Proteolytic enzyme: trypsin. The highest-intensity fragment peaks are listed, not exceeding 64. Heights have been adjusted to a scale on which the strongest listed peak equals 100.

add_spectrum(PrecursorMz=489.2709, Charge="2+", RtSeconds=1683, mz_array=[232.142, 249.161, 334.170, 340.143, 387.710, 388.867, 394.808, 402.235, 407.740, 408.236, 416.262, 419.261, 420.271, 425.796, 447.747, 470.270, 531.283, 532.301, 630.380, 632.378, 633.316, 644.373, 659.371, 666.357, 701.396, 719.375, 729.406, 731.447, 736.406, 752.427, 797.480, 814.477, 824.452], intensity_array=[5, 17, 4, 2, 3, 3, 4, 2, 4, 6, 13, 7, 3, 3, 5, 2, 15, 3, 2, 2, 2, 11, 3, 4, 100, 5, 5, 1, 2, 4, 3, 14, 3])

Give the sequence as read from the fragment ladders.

A precursor at m/z 489.2709 with charge 2+ means a neutral mass of 976.527 Da.

y series from the C-terminal end, starting value H2O + H+ (19.018):
y2 232.142: +213.124 = tentatively G + R, or N + V, order unknown
y4 416.262: +184.120 = tentatively A + L/I, order unknown
y5 531.283: +115.021 = D
y6 644.373: +113.090 = L/I
y7 701.396: +57.023 = G
y8 814.477: +113.081 = L/I
Last y ion to MH+: 163.06 = Y

b series, read from the N-terminus, starting from a proton (1.007):
b ion 334.170: +333.163 = tentatively F + W, order unknown
b ion 633.316: +299.146 = tentatively L/I + W, order unknown
Difference between MH+ less water and the last b ion: 326.21 = a gap that this step does not resolve

Given the precursor mass, the b ion at 633.316 and the y ion at 416.262 break bonds that are 71.04 apart: A
Given the precursor mass, the b ion at 633.316 and the y ion at 232.142 break bonds that are 113.08 apart: L/I

These steps get as far as YLGLDAL<213.124>, leaving the gaps open. L stands for leucine or isoleucine, which have the same mass.

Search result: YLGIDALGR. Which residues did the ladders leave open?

GR weighs 213.123, for the gap of 213.124.
Its calculated mass is 976.534 Da, and the precursor gives 976.527.

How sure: confident
Ion assignments: 232.142 y2 | 249.161 a2 | 334.170 b3 | 407.740 y8 2+ | 416.262 y4 | 531.283 y5 | 633.316 b6 | 644.373 y6 | 701.396 y7 | 814.477 y8